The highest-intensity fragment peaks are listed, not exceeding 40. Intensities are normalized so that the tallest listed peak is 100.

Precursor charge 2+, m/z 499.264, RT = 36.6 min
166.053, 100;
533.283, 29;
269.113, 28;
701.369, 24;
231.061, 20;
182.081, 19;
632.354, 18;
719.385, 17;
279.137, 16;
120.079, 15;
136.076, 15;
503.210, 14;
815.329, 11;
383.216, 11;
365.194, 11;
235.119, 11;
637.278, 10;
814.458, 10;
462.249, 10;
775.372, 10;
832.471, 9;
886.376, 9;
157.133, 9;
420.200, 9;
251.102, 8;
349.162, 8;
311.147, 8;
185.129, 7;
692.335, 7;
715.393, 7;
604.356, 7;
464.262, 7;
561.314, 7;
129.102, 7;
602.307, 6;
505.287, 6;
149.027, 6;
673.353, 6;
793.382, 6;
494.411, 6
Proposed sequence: APHNIVSLM[Oxidation]
Estimated probability: 0.99
Modifications: oxidation on M9
Monoisotopic mass: 996.5063 Da
From protein: Centrosomal protein of 135 kDa (CEP135, Q66GS9)
Taxon: Homo sapiens
Explained peaks: 166.053 [y1], 235.119 [internal-PH], 279.137 [y2], 349.162 [internal-PHN], 365.194 [internal-HNI], 420.200 [b4], 462.249 [internal-PHNI], 464.262 [internal-HNIV], 505.287 [a5], 533.283 [b5], 561.314 [internal-PHNIV], 604.356 [a6], 632.354 [b6], 701.369 [b7-H2O], 719.385 [b7], 814.458 [b8-H2O], 832.471 [b8]

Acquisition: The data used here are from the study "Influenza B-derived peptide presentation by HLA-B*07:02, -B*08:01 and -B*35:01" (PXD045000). Sample source (organism): Homo sapiens. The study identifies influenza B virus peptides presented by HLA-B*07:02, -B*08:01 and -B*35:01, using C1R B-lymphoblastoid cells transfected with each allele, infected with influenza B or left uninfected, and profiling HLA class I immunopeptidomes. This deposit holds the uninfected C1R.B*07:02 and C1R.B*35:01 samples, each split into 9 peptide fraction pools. Sample details: strain: C1R.B*35:01; material: B-lymphoblastoid cells; genotype: transfected with HLA-B*35:01; treatment: uninfected; extract: HLA class I peptides immunopurified with W6/32 antibody; fraction: pool 3. The peptides were measured without protease digestion. The instrument was Q Exactive.